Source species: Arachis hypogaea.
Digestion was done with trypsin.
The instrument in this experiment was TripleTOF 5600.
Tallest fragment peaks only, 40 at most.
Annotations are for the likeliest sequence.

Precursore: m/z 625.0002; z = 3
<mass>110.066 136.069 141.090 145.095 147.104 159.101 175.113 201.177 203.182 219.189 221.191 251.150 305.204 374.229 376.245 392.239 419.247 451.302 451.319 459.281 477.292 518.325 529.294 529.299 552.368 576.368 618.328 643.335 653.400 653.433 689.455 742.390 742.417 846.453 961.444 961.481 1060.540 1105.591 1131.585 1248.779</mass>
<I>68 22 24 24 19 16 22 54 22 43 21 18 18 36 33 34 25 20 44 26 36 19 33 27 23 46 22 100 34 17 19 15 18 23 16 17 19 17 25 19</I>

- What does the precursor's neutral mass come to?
  1871.979 Da, where the mass equals 3 times (m/z − 1.00728).

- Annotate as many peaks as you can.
  392.239 = b1; 529.299 = b2; 618.328 = y5; 643.335 = b3; 742.417 = b4; 961.444 = y8; 1060.540 = y9; 1131.585 = y10

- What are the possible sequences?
  [iTRAQ8plex]-SHNVAVDIDQDLSR
ID confidence: very high